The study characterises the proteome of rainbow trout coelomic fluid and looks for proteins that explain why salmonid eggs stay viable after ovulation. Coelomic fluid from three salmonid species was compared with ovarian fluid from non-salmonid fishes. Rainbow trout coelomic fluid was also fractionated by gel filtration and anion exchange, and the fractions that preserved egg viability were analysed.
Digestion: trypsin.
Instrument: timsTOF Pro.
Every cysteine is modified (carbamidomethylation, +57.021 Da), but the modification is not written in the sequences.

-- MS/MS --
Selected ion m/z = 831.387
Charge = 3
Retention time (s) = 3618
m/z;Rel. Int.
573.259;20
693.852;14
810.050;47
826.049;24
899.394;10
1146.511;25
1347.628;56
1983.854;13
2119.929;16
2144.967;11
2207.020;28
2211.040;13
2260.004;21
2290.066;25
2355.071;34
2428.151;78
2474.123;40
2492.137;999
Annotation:
- 573.259: y9²⁺
- 693.852: y11²⁺
- 810.050: precursor-CH4SO³⁺
- 1347.628: b10
- 2355.071: y18
- 2492.137: precursor
Proposed peptide: HFEEYRDELKPFM[Oxidation]EDYLSK [tentative, 60%]; or another sequence or form [tentative, 40%]
Precursor neutral mass: 2491.139 Da